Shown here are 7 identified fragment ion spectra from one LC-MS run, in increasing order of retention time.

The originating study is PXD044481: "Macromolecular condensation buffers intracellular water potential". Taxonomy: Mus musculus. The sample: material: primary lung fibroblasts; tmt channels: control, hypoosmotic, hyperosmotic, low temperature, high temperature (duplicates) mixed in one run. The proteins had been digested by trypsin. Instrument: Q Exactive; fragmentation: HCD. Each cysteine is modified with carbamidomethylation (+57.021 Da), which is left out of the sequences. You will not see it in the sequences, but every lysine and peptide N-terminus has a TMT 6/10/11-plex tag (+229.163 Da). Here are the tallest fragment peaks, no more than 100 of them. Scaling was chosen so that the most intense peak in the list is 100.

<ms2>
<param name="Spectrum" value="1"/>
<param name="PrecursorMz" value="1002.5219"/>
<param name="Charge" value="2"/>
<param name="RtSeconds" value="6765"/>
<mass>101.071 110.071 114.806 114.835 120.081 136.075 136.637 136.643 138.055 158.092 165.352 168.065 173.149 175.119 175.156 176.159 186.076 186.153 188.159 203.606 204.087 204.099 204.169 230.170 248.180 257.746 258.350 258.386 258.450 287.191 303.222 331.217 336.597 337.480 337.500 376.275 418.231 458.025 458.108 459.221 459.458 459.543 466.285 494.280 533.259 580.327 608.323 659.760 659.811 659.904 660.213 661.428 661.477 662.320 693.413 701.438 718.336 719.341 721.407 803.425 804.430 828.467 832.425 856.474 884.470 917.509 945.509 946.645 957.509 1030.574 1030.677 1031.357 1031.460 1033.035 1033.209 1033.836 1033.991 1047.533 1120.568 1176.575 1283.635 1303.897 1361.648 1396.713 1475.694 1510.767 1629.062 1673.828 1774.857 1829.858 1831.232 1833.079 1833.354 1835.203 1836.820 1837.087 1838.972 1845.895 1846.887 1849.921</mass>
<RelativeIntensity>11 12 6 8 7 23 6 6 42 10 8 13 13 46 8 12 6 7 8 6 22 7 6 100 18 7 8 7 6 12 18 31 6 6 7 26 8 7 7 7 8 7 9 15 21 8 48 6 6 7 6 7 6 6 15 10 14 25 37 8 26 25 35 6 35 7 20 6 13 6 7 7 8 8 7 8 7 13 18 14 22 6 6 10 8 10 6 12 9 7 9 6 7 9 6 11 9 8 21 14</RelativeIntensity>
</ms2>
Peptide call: TYNLYYEGQNLQLR (99%)
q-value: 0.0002
Protein: Ras association domain-containing protein 2 (Rassf2, Q8BMS9)
Position in protein: 29-42
Peaks accounted for:
- 101.071: Q immonium
- 136.075: Y immonium
- 158.092: y1-NH3
- 175.119: y1
- 230.170: cleaved tag
- 303.222: a1
- 331.217: b1
- 466.285: a2
- 494.280: b2
- 580.327: a3
- 608.323: b3
- 693.413: a4
- 721.407: b4
- 828.467: y7
- 856.474: a5
- 884.470: b5
- 957.509: y8
- 1047.533: b6
- 1120.568: y9
- 1176.575: b7
- 1283.635: y10
- 1361.648: b9
- 1396.713: y11
- 1475.694: b10
- 1510.767: y12
- 1673.828: y13

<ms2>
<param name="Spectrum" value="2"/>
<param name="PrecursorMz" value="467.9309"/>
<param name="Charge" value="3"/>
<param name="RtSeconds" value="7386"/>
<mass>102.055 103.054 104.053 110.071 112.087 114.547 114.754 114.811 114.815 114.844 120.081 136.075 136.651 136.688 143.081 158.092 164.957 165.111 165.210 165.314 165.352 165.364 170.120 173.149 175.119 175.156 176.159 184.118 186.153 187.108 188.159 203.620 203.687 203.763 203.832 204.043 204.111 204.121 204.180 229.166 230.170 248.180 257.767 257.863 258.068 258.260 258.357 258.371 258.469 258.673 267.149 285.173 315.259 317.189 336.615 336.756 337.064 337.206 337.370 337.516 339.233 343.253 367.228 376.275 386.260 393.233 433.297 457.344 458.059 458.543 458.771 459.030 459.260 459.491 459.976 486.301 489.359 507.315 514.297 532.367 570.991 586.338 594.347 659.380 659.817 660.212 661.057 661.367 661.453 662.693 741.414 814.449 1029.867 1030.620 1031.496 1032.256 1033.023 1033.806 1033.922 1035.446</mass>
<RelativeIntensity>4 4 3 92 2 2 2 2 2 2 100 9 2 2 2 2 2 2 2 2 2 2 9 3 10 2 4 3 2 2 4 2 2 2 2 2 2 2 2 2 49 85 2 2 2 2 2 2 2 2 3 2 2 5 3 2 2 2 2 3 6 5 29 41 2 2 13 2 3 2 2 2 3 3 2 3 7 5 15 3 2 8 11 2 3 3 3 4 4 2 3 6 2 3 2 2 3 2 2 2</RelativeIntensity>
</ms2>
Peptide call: HFFFSMK (98%)
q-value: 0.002
Protein: Rho guanine nucleotide exchange factor 28 (Arhgef28, P97433)
Position in protein: 903-909
Peaks accounted for:
- 104.053: M immonium
- 110.071: H immonium
- 120.081: F immonium
- 184.118: b1²⁺
- 230.170: cleaved tag
- 339.233: a1
- 367.228: b1
- 376.275: y1
- 486.301: a2
- 507.315: y2
- 514.297: b2
- 594.347: y3
- 661.367: b3
- 741.414: y4

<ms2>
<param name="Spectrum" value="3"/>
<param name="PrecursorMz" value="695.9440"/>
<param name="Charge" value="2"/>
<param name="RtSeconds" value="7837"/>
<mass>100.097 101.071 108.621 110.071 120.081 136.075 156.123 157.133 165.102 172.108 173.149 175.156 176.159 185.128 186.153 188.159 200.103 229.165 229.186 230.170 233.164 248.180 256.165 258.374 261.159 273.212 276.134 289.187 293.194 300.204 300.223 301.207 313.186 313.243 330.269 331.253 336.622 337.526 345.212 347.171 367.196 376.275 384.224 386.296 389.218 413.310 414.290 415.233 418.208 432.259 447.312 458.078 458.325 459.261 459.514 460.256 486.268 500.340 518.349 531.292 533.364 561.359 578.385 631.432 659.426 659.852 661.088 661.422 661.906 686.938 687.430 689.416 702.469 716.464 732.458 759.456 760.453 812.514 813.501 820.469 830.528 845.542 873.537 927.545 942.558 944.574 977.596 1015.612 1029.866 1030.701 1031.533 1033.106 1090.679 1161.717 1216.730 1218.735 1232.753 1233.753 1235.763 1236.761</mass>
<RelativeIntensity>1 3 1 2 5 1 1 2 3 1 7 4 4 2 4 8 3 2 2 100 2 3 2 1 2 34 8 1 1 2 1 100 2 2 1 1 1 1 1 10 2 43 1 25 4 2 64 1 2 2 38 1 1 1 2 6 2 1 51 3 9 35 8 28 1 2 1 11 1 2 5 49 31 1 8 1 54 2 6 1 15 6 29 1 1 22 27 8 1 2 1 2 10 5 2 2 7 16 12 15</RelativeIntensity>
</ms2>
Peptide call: AIFQAIAAK (99%)
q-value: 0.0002
Protein: 6-phosphogluconate dehydrogenase, decarboxylating (Pgd, Q9DCD0)
Position in protein: 155-163
Peaks accounted for:
- 101.071: Q immonium
- 120.081: F immonium
- 157.133: int. AI-CO
- 172.108: int. QA-CO
- 185.128: int. AI
- 200.103: int. QA
- 230.170: cleaved tag
- 233.164: int. IF-CO
- 256.165: int. AIA
- 261.159: int. IF
- 273.212: a1
- 276.134: int. FQ
- 301.207: b1
- 313.186: int. QAI
- 347.171: int. FQA
- 376.275: y1
- 384.224: int. QAIA
- 386.296: a2
- 389.218: int. IFQ
- 414.290: b2
- 447.312: y2
- 460.256: int. IFQA
- 500.340: y3-H2O
- 518.349: y3
- 533.364: a3
- 561.359: b3
- 631.432: y4
- 661.422: a4
- 686.938: parent-H2O²⁺
- 687.430: parent-NH3²⁺
- 689.416: b4
- 702.469: y5
- 732.458: a5
- 760.453: b5
- 813.501: y6-NH3
- 830.528: y6
- 845.542: a6
- 873.537: b6
- 927.545: b7-NH3
- 944.574: b7
- 977.596: y7
- 1015.612: b8
- 1090.679: y8

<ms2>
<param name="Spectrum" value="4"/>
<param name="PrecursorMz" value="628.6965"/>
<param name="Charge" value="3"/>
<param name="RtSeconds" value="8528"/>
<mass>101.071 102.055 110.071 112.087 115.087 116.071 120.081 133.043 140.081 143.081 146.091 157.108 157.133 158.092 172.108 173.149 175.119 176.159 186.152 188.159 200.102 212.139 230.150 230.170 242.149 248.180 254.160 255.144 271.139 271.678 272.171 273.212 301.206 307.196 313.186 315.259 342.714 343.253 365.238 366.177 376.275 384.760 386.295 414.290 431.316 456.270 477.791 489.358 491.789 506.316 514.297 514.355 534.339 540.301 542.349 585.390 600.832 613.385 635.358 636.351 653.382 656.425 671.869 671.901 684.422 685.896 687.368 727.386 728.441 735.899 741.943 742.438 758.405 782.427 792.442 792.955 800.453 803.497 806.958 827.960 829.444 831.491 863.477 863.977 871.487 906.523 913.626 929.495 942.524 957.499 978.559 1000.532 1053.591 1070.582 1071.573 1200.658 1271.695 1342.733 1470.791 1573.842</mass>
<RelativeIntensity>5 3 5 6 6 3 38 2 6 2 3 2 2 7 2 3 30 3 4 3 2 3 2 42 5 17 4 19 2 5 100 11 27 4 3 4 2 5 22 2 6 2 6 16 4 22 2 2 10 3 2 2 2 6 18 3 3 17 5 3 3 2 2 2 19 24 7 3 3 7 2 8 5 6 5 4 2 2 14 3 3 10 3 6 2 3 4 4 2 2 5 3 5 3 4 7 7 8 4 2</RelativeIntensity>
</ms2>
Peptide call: AGAIASRMSFSSLK (90%)
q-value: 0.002
Protein: Merlin (Nf2, P46662)
Position in protein: 2-15
Peaks accounted for:
- 112.087: R-NH3 immonium
- 120.081: F immonium
- 230.170: cleaved tag
- 273.212: a1
- 301.206: b1
- 376.275: y1
- 489.358: y2
- 514.355: a4
- 542.349: b4
- 585.390: a5
- 613.385: b5
- 636.351: y9²⁺
- 671.869: y10²⁺
- 792.442: y13²⁺
- 1271.695: y9
- 1342.733: y10

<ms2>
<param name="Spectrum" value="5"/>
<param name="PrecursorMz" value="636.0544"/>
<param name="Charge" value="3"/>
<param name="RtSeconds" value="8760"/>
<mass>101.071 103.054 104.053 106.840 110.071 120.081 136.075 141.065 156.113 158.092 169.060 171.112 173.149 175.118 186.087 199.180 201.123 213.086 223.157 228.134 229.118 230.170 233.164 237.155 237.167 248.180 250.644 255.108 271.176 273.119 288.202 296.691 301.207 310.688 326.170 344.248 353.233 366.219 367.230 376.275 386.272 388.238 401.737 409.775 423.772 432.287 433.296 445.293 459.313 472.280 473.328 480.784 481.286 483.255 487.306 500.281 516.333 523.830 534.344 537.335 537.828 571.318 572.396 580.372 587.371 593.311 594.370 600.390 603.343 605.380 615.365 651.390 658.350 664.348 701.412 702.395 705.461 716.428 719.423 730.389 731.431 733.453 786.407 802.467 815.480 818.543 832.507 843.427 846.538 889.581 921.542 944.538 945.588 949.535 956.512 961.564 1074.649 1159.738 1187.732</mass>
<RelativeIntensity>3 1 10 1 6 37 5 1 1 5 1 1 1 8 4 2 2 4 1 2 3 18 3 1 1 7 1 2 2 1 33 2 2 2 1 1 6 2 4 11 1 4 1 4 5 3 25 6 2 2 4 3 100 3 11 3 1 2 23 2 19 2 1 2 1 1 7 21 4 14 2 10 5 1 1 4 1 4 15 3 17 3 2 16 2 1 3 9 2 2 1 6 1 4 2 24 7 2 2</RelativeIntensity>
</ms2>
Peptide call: RSFLLDLLNATGK (99%)
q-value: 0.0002
Peaks accounted for:
- 120.081: F immonium
- 158.092: int. NA-CO
- 186.087: int. NA
- 201.123: int. LD-CO
- 228.134: int. LN
- 229.118: int. LD
- 230.170: cleaved tag
- 237.155: b2²⁺
- 310.688: b3²⁺
- 367.230: b4²⁺
- 376.275: y1
- 386.272: b1
- 423.772: b5²⁺
- 433.296: y2
- 472.280: b6-H2O²⁺
- 481.286: b6²⁺
- 516.333: y3-H2O
- 534.344: y3
- 537.828: b7²⁺
- 587.371: y4-H2O
- 594.370: b8²⁺
- 603.343: b3-NH3
- 605.380: y4
- 651.390: b9²⁺
- 701.412: y5-H2O
- 702.395: y5-NH3
- 705.461: a4
- 716.428: b4-NH3
- 719.423: y5
- 733.453: b4
- 815.480: y6-NH3
- 818.543: a5
- 832.507: y6
- 846.538: b5
- 944.538: b6-NH3
- 945.588: y7
- 961.564: b6
- 1074.649: b7
- 1159.738: a8
- 1187.732: b8

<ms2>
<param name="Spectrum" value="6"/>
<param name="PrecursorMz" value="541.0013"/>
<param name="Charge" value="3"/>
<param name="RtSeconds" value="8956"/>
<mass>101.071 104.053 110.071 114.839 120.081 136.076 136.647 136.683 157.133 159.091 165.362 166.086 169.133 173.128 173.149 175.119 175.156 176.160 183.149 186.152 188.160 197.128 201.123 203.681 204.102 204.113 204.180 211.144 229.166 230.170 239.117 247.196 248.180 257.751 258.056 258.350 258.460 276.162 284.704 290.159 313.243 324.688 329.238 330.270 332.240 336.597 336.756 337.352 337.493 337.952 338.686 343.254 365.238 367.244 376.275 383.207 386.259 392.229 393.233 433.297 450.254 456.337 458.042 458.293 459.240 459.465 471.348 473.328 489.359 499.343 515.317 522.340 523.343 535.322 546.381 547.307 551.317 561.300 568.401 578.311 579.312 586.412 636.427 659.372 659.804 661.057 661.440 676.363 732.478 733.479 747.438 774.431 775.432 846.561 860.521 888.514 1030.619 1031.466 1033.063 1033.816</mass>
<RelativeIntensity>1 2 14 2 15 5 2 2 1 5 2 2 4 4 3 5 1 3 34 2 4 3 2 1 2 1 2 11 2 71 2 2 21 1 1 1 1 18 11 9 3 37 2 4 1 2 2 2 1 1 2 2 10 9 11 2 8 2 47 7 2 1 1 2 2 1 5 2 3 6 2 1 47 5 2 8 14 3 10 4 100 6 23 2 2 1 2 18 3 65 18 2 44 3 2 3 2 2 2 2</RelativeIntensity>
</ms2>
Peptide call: YWPVIPLKF (99%)
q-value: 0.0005
Protein: Gem-associated protein 8 (Gemin8, Q8BHE1)
Position in protein: 230-238
Peaks accounted for:
- 120.081: F immonium
- 136.076: Y immonium
- 159.091: W immonium
- 166.086: y1
- 169.133: int. PV-CO
- 183.149: int. IP-CO
- 197.128: int. PV
- 211.144: int. IP
- 230.170: cleaved tag
- 365.238: a1
- 367.244: y4²⁺
- 383.207: int. WPV
- 393.233: b1
- 471.348: int. LK
- 523.343: y2
- 535.322: parent-NH3³⁺
- 551.317: a2
- 561.300: b2-H2O
- 568.401: int. PLK
- 579.312: b2
- 636.427: y3
- 676.363: b3
- 733.479: y4
- 747.438: a4
- 775.432: b4
- 846.561: y5
- 860.521: a5
- 888.514: b5

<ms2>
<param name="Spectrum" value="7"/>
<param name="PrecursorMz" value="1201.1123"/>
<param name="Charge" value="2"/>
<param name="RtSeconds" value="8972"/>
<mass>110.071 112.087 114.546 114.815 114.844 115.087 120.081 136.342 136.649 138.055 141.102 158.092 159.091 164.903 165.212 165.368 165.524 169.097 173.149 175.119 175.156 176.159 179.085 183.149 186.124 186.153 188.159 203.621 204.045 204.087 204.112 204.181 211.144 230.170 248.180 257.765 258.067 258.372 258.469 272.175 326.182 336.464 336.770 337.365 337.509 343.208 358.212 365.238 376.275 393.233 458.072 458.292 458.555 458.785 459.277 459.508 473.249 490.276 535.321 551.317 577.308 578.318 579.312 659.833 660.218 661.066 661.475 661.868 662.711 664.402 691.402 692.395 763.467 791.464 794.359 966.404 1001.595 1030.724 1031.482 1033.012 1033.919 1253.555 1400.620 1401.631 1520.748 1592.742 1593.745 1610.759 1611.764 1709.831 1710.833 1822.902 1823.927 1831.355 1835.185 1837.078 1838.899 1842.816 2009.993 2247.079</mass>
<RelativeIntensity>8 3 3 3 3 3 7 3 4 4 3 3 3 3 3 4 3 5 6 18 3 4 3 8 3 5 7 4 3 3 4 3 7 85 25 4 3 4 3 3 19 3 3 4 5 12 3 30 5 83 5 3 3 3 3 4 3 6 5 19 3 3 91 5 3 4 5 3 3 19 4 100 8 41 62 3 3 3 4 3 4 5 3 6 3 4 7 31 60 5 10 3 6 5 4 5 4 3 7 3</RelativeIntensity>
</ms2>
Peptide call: YWLVPIFSSLGDGCSFPAR (99%)
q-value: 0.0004
Protein: Palmitoyltransferase ZDHHC20 (Zdhhc20, Q5Y5T1)
Position in protein: 292-310
Peaks accounted for:
- 112.087: R-NH3 immonium
- 120.081: F immonium
- 141.102: int. PA-CO
- 158.092: y1-NH3
- 159.091: W immonium
- 169.097: int. PA
- 175.119: y1
- 183.149: int. PI-CO
- 211.144: int. PI
- 230.170: cleaved tag
- 326.182: y3-NH3
- 343.208: y3
- 358.212: int. PIF
- 365.238: a1
- 393.233: b1
- 473.249: y4-NH3
- 490.276: y4
- 551.317: a2
- 577.308: y5
- 579.312: b2
- 664.402: a3
- 692.395: b3
- 763.467: a4
- 791.464: b4
- 794.359: y7
- 966.404: y9
- 1001.595: b6
- 1253.555: y12
- 1400.620: y13
- 1592.742: y15-H2O
- 1593.745: y15-NH3
- 1610.759: y15
- 1709.831: y16
- 1822.902: y17